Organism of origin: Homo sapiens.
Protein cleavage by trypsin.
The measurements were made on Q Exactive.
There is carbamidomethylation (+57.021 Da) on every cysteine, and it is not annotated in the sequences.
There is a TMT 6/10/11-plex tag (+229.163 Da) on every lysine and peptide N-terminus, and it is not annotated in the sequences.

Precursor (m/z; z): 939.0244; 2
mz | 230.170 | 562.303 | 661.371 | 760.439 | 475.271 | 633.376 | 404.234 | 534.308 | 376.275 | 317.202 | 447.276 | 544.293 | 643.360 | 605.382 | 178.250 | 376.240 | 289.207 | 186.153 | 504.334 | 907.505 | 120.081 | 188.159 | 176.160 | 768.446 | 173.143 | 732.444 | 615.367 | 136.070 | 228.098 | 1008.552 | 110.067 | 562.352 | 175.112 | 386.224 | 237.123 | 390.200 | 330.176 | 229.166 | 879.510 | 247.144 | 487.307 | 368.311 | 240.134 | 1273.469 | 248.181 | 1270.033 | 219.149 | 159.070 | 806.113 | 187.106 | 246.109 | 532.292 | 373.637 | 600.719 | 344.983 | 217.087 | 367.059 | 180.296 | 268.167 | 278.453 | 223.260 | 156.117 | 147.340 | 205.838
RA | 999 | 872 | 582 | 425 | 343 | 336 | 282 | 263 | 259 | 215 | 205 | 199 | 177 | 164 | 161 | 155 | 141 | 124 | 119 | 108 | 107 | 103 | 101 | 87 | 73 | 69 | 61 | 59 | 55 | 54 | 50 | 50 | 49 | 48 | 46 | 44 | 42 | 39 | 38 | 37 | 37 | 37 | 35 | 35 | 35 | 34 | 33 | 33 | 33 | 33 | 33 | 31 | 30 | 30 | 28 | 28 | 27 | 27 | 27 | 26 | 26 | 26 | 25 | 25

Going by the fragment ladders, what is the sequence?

The precursor at m/z 939.0244, charge 2+, has a neutral mass of 1876.034 Da.

Series: y; read from: C-terminus; start: water plus a proton (19.018):
y1 376.275: +357.257 = K(+229.16)
y2 504.334: +128.059 = Q
y3 605.382: +101.048 = T
y4 768.446: +163.064 = Y
From the last y ion to the intact peptide (MH+): 1108.60 = a gap that this step does not resolve

b ions: N-terminus first, starting mass one proton (1.007):
b1 317.202: +316.195 = S with the terminal +229.16
b2 404.234: +87.032 = S
b3 475.271: +71.037 = A
b4 562.303: +87.032 = S
b5 661.371: +99.068 = V
b6 760.439: +99.068 = V
b7 907.505: +147.066 = F
b8 1008.552: +101.047 = T

Given the precursor mass, the b ion at 1008.552 and the y ion at 768.446 break bonds that are 101.05 apart: T

The matching peptide is SSASVVFTTYTQK; 1876.035 Da is its calculated mass.

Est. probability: 99%
Identified fragments:
y1	376.275
y2	504.334
y3	605.382
y4	768.446
b1	317.202
b2	404.234
b3	475.271
b4	562.303
b5	661.371
b6	760.439
b7	907.505
b8	1008.552
y2-NH3	487.307
b2-H2O	386.224
b4-H2O	544.293
b5-H2O	643.360
a1	289.207
a2	376.240
a3	447.276
a4	534.308
a5	633.376
a6	732.444
a7	879.510
int. SV	187.106
int. VF-CO	219.149
int. SAS-H2O	228.098
int. SAS	246.109
int. VF	247.144
imm(F)	120.081
whole tag	230.170